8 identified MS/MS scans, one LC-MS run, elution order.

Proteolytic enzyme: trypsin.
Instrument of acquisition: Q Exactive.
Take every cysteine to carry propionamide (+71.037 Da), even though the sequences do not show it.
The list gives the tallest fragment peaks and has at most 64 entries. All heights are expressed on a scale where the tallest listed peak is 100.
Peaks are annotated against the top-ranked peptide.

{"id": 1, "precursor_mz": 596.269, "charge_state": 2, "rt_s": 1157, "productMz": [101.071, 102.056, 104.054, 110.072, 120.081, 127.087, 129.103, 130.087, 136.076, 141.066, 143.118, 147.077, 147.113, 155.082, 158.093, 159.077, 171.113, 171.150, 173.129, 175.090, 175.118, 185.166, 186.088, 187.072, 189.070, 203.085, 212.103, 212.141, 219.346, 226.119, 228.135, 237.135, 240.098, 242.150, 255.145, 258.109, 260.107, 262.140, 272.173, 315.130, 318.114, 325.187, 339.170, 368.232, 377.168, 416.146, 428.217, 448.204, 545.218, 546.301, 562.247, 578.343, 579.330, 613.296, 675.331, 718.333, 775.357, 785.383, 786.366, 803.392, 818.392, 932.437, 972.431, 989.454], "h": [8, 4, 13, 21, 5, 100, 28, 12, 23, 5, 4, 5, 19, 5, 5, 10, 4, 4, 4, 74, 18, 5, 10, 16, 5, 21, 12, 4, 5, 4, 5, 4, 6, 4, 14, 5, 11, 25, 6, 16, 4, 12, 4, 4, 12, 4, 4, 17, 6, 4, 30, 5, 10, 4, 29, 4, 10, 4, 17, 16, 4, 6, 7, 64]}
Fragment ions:
m/z 147.113: y1 +K
m/z 262.140: y2 +D
m/z 377.168: y3 +D
m/z 448.204: y4 +A
m/z 562.247: y5 +N
m/z 675.331: y6 +L
m/z 803.392: y7 +Q
m/z 932.437: y8 +E
m/z 989.454: y9 +G
m/z 203.085: b2 +AM
m/z 260.107: b3 +G
m/z 129.103: y1-H2O
m/z 130.087: y1-NH3
m/z 545.218: y5-NH3
m/z 785.383: y7-H2O
m/z 786.366: y7-NH3
m/z 972.431: y9-NH3
m/z 175.090: a2
m/z 158.093: int. NA-CO
m/z 159.077: int. GE-CO
m/z 186.088: int. NA
m/z 187.072: int. GE
m/z 189.070: int. MG
m/z 228.135: int. LN
m/z 240.098: int. EQ-H2O
m/z 242.150: int. QL
m/z 258.109: int. EQ
m/z 315.130: int. GEQ
m/z 318.114: int. MGE
m/z 428.217: int. GEQL
m/z 101.071: immonium Q
m/z 102.056: immonium E
m/z 104.054: immonium M
Peptide: AMGEQLNADDK, 99%
Theoretical neutral mass: 1190.5238 Da | Measured neutral mass: 1190.523 Da

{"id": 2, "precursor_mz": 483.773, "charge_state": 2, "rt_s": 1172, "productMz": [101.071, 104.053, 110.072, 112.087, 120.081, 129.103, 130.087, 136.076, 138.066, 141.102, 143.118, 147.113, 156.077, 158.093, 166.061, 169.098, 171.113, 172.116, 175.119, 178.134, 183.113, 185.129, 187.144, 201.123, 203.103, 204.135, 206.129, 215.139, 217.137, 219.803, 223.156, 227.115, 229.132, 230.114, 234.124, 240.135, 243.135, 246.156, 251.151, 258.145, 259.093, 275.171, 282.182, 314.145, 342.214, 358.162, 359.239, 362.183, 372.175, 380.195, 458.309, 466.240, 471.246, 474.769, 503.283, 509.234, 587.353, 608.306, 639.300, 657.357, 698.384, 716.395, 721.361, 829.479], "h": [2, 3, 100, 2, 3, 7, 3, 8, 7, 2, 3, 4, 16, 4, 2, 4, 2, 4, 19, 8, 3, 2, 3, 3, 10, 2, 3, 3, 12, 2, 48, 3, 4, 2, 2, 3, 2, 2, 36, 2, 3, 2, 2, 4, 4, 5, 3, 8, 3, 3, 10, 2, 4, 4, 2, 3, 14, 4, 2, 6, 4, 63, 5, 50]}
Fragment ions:
m/z 175.119: y1 +R
m/z 246.156: y2 +A
m/z 359.239: y3 +I
m/z 587.353: y5 +DI
m/z 716.395: y6 +E
m/z 829.479: y7 +I
m/z 251.151: b2 +HI
m/z 380.195: b3 +E
m/z 608.306: b5 +DI
m/z 158.093: y1-NH3
m/z 229.132: y2-NH3
m/z 342.214: y3-NH3
m/z 698.384: y6-H2O
m/z 362.183: b3-H2O
m/z 223.156: a2
m/z 474.769: p-H2O²⁺
m/z 185.129: int. IA
m/z 215.139: int. IE-CO
m/z 243.135: int. IE
m/z 358.162: int. IED
m/z 471.246: int. IEDI
m/z 110.072: immonium H
m/z 112.087: immonium R-NH3
Peptide: HIEDIIAR, 99%
Theoretical neutral mass: 965.5294 Da | Measured neutral mass: 965.531 Da

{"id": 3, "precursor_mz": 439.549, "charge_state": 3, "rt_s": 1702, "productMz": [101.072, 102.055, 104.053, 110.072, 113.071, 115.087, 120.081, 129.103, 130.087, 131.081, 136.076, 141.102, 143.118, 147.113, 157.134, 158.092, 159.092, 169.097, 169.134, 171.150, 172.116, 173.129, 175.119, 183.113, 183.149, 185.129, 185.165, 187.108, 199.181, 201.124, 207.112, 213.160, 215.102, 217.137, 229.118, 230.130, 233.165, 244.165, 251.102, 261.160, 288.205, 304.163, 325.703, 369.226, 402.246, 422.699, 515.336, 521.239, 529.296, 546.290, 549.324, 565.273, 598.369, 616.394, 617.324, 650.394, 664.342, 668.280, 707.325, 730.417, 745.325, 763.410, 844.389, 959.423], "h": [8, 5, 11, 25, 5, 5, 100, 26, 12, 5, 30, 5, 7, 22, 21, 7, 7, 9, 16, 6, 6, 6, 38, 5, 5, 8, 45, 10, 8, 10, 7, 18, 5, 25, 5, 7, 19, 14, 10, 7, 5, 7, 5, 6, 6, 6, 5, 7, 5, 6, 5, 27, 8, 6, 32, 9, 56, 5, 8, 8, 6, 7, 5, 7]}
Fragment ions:
m/z 147.113: y1 +K
m/z 521.239: y4 +MNE
m/z 745.325: y6 +SH
m/z 844.389: y7 +V
m/z 422.699: y7²⁺
m/z 959.423: y8 +D
m/z 129.103: y1-H2O
m/z 130.087: y1-NH3
m/z 217.137: a2
m/z 102.055: immonium E
m/z 104.053: immonium M
m/z 110.072: immonium H
Peptide: IMIDVSHMNEK, 90%
Theoretical neutral mass: 1315.6264 Da | Measured neutral mass: 1315.625 Da

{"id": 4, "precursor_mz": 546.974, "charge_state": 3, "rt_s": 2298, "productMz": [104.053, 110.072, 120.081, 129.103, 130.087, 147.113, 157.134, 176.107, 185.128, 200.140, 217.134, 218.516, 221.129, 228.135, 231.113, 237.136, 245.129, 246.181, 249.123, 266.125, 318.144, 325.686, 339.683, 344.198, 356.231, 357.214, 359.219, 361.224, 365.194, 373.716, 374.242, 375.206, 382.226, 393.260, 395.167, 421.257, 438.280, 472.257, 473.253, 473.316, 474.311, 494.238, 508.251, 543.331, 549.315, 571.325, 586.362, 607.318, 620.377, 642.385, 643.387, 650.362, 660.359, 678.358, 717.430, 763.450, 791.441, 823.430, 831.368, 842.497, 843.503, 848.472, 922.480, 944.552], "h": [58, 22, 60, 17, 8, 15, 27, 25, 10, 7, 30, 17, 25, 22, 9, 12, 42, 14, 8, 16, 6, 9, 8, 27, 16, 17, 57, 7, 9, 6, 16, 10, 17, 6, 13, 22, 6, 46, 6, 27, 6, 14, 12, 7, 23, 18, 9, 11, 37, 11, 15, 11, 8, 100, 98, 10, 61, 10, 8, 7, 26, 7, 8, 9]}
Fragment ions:
m/z 147.113: y1 +K
m/z 246.181: y2 +V
m/z 374.242: y3 +Q
m/z 620.377: y5 +FV
m/z 717.430: y6 +P
m/z 359.219: y6²⁺
m/z 848.472: y7 +M
m/z 185.128: b2 +AI
m/z 421.257: b4 +VH
m/z 549.315: b5 +Q
m/z 678.358: b6 +E
m/z 339.683: b6²⁺
m/z 791.441: b7 +L
m/z 922.480: b8 +M
m/z 129.103: y1-H2O
m/z 130.087: y1-NH3
m/z 356.231: y3-H2O
m/z 357.214: y3-NH3
m/z 157.134: a2
m/z 393.260: a4
m/z 650.362: a6
m/z 763.450: a7
m/z 200.140: int. VQ-CO
m/z 217.134: int. PF-CO
m/z 228.135: int. VQ
m/z 237.136: int. VH
m/z 245.129: int. PF
m/z 266.125: int. HQ
m/z 344.198: int. PFV
m/z 365.194: int. VHQ
m/z 375.206: int. FVQ
m/z 395.167: int. HQE
m/z 472.257: int. PFVQ
m/z 494.238: int. VHQE
m/z 508.251: int. HQEL
m/z 571.325: int. PFVQV
m/z 104.053: immonium M
m/z 110.072: immonium H
m/z 120.081: immonium F
Peptide: AIVHQELMPFVQVK, 99%
Theoretical neutral mass: 1637.8963 Da | Measured neutral mass: 1637.900 Da

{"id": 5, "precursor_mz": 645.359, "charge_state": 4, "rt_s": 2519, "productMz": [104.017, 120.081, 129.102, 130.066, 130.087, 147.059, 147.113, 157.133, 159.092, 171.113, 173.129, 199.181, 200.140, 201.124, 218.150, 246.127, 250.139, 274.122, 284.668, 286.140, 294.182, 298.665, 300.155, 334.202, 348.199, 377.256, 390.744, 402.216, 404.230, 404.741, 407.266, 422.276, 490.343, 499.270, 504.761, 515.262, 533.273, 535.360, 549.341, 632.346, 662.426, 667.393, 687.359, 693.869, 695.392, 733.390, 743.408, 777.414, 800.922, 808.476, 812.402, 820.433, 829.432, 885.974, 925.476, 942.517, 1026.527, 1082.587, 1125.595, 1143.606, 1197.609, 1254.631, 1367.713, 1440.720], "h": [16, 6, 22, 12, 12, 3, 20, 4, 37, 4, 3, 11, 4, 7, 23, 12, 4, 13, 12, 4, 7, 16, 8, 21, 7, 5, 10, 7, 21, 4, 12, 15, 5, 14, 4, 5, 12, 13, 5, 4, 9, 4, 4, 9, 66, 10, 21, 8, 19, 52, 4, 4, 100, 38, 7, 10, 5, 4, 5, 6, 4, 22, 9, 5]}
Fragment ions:
m/z 147.113: y1 +K
m/z 218.150: y2 +A
m/z 404.230: y3 +W
m/z 533.273: y4 +E
m/z 632.346: y5 +V
m/z 733.390: y6 +T
m/z 1143.606: y10
m/z 693.869: y12²⁺ +SR
m/z 743.408: y13²⁺ +V
m/z 800.922: y14²⁺ +D
m/z 829.432: y15²⁺ +G
m/z 885.974: y16²⁺ +I
m/z 942.517: y17²⁺ +I
m/z 274.122: b2 +CV
m/z 402.216: b3 +K
m/z 499.270: b4 +P
m/z 250.139: b4²⁺
m/z 298.665: b5²⁺ +P
m/z 695.392: b6 +V
m/z 348.199: b6²⁺
m/z 808.476: b7 +I
m/z 404.741: b7²⁺
m/z 129.102: y1-H2O
m/z 130.087: y1-NH3
m/z 200.140: y2-H2O
m/z 201.124: y2-NH3
m/z 515.262: y4-H2O
m/z 1125.595: y10-H2O
m/z 820.433: y15-H2O²⁺
m/z 147.059: a1
m/z 246.127: a2
m/z 667.393: a6
m/z 171.113: int. IG
m/z 286.140: int. IGD
m/z 294.182: int. PPV
m/z 407.266: int. PPVI
m/z 422.276: int. VKPP
m/z 159.092: immonium W
Peptide: CVKPPVIIGDVSRPEAITVEWAK, 99%
Theoretical neutral mass: 2577.3989 Da | Measured neutral mass: 2577.407 Da

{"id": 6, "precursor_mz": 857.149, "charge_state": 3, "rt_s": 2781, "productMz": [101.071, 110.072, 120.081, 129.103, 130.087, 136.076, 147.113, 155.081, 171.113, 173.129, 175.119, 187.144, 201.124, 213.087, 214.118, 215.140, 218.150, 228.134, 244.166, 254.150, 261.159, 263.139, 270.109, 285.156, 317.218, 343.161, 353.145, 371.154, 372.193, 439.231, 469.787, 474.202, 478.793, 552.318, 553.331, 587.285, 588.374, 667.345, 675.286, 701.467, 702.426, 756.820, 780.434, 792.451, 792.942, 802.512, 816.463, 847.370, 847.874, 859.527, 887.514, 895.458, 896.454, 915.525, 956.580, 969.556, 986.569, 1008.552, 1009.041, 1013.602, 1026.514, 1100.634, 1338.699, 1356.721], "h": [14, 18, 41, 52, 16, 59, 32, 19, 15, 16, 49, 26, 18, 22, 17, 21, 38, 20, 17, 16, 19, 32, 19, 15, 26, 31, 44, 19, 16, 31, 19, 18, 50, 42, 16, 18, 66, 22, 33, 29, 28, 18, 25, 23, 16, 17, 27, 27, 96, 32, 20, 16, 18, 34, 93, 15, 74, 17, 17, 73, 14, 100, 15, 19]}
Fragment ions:
m/z 147.113: y1 +K
m/z 218.150: y2 +A
m/z 317.218: y3 +V
m/z 588.374: y6 +GTI
m/z 802.512: y8 +TI
m/z 859.527: y9 +G
m/z 956.580: y10 +P
m/z 478.793: y10²⁺
m/z 1013.602: y11 +G
m/z 1100.634: y12 +S
m/z 702.426: b6
m/z 816.463: b7 +N
m/z 915.525: b8 +V
m/z 986.569: b9 +A
m/z 1356.721: b13
m/z 129.103: y1-H2O
m/z 130.087: y1-NH3
m/z 201.124: y2-NH3
m/z 469.787: y10-H2O²⁺
m/z 1338.699: b13-H2O
m/z 155.081: int. GP
m/z 171.113: int. VA
m/z 187.144: int. TL-CO
m/z 213.087: int. PD
m/z 214.118: int. NV
m/z 215.140: int. TL
m/z 228.134: int. IN
m/z 261.159: int. FI
m/z 270.109: int. PDG
m/z 285.156: int. NVA
m/z 371.154: int. PDGT
m/z 120.081: immonium F
Peptide: VKVDFINVAPDGTLSGPGTIGTIVAK, 99%
Theoretical neutral mass: 2568.4163 Da | Measured neutral mass: 2568.425 Da

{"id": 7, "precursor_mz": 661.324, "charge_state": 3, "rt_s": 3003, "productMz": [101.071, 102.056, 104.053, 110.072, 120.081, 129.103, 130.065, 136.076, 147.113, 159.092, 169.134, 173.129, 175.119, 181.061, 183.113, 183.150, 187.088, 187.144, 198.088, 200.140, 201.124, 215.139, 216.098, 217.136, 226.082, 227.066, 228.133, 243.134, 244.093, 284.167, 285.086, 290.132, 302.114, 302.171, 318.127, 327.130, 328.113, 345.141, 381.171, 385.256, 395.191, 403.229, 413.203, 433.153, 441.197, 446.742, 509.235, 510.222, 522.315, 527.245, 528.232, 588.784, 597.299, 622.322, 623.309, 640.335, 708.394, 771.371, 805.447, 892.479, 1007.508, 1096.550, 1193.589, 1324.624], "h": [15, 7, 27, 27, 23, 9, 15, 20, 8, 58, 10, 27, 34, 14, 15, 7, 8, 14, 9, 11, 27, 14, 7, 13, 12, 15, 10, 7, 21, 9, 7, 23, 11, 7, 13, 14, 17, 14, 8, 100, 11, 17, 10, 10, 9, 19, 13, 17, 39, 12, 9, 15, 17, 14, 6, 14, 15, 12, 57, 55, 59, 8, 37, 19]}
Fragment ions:
m/z 175.119: y1 +R
m/z 385.256: y3 +PI
m/z 522.315: y4 +H
m/z 708.394: y5 +W
m/z 805.447: y6 +P
m/z 403.229: y6²⁺
m/z 892.479: y7 +S
m/z 446.742: y7²⁺
m/z 1007.508: y8 +D
m/z 1193.589: y9 +W
m/z 597.299: y9²⁺
m/z 1324.624: y10 +M
m/z 244.093: b2 +QD
m/z 345.141: b3 +T
m/z 588.784: y9-NH3²⁺
m/z 226.082: b2-H2O
m/z 227.066: b2-NH3
m/z 327.130: b3-H2O
m/z 328.113: b3-NH3
m/z 441.197: b4-NH3
m/z 527.245: b5-H2O
m/z 528.232: b5-NH3
m/z 640.335: b6-H2O
m/z 771.371: b7-H2O
m/z 101.071: a1
m/z 216.098: a2
m/z 173.129: int. LS-CO
m/z 183.113: int. LS-H2O
m/z 187.144: int. TL-CO
m/z 201.124: int. LS
m/z 215.139: int. TL
m/z 290.132: int. MW-CO
m/z 302.114: int. WD
m/z 302.171: int. TLS
m/z 318.127: int. MW
m/z 433.153: int. MWD
m/z 104.053: immonium M
m/z 110.072: immonium H
m/z 159.092: immonium W
Peptide: QDTLSIMWDSPWHPIR, 99%
Theoretical neutral mass: 1980.9516 Da | Measured neutral mass: 1980.950 Da

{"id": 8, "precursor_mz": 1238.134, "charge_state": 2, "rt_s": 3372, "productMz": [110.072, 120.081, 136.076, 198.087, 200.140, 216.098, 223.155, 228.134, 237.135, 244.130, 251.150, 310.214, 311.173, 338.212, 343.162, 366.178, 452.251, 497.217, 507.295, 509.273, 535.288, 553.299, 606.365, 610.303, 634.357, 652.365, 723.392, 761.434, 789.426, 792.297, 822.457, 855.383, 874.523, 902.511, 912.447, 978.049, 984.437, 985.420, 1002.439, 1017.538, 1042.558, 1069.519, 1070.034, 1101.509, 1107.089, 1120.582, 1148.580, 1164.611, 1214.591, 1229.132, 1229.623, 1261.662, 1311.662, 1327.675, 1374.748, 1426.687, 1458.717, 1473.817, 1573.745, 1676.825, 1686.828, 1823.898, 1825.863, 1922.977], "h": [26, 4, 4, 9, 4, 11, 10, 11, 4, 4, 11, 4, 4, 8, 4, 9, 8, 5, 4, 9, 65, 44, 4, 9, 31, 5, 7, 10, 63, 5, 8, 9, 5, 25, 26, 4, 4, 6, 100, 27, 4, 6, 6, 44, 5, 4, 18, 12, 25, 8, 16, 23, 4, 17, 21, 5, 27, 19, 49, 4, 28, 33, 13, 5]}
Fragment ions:
m/z 792.297: y6
m/z 1002.439: y8 +PL
m/z 1101.509: y9 +V
m/z 1214.591: y10 +I
m/z 1327.675: y11 +L
m/z 1458.717: y12 +M
m/z 1573.745: y13 +D
m/z 1686.828: y14 +I
m/z 1823.898: y15 +H
m/z 912.447: y15²⁺
m/z 1069.519: y18²⁺ +NTV
m/z 338.212: b3 +(pyro)-QLI
m/z 452.251: b4 +N
m/z 553.299: b5 +T
m/z 652.365: b6 +V
m/z 789.426: b7 +H
m/z 902.511: b8 +I
m/z 1017.538: b9 +D
m/z 1148.580: b10 +M
m/z 1261.662: b11 +L
m/z 1374.748: b12 +I
m/z 1473.817: b13 +V
m/z 978.049: b17²⁺
m/z 1042.558: b18²⁺ +E
m/z 1107.089: b19²⁺ +E
m/z 1164.611: b20²⁺ +D
m/z 984.437: y8-H2O
m/z 985.420: y8-NH3
m/z 535.288: b5-H2O
m/z 634.357: b6-H2O
m/z 310.214: a3
m/z 761.434: a7
m/z 1120.582: a10
m/z 1229.132: p-H2O²⁺
m/z 1229.623: p-NH3²⁺
m/z 198.087: int. NT-H2O
m/z 200.140: int. IN-CO
m/z 216.098: int. NT
m/z 223.155: int. HI-CO
m/z 228.134: int. IN
m/z 237.135: int. VH
m/z 251.150: int. HI
m/z 366.178: int. HID
m/z 497.217: int. HIDM
m/z 110.072: immonium H
Peptide: (pyro)-QLINTVHIDMLIVPLRDEEDE, 99%
Theoretical neutral mass: 2474.2363 Da | Measured neutral mass: 2474.253 Da